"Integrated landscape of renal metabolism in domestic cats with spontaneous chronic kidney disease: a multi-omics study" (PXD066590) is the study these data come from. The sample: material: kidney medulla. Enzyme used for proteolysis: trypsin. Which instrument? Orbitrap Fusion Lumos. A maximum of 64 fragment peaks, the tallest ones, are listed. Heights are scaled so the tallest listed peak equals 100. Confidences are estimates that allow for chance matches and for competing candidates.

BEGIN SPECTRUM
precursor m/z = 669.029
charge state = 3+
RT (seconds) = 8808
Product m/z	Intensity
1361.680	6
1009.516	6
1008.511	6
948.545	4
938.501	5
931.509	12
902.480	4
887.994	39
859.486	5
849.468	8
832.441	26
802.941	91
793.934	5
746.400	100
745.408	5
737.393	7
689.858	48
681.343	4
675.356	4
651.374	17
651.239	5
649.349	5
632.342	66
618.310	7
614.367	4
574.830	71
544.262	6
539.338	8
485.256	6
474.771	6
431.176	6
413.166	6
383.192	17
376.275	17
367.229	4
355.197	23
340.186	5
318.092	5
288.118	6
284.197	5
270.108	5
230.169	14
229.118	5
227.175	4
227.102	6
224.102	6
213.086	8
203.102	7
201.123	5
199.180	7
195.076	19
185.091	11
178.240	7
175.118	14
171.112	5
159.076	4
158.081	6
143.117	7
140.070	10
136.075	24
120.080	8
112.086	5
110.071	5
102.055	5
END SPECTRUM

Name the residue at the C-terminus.
Arginine (R)

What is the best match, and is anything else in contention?
* ETGLLLDDSLVSLFGNRR [firm]

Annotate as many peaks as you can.
102.055 (a1), 112.086 (immonium R-NH3), 120.080 (immonium F), 143.117 (GL-CO internal), 159.076 (TG internal), 171.112 (GL internal), 175.118 (y1), 199.180 (LL-CO internal), 201.123 (SL internal), 203.102 (a2), 213.086 (b2-H2O), 227.175 (LL internal), 229.118 (LD internal), 270.108 (b3-H2O), 284.197 (GLL internal), 288.118 (b3), 318.092 (DDS internal), 383.192 (b4-H2O), 431.176 (LDDS internal), 474.771 (y8++), 485.256 (y4-NH3), 574.830 (y10++), 632.342 (y11++), 649.349 (y5), 681.343 (y12-NH3++), 689.858 (y12++), 737.393 (y13-H2O++), 745.408 (y6-NH3), 746.400 (y13++), 793.934 (y14-H2O++), 802.941 (y14++), 832.441 (y7-NH3), 849.468 (y7), 859.486 (y15++), 887.994 (y16++), 931.509 (y8-NH3), 948.545 (y8), 1361.680 (y12-NH3)

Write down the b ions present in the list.
b3.

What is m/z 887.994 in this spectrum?
The peak at m/z 887.994 is the ion y16++, which here means the last 16 residues (GLLLDDSLVSLFGNRR), charge 2+.

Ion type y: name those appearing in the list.
y1, y5, y7, y8, y10, y11, y12, y13, y14, y15 and y16.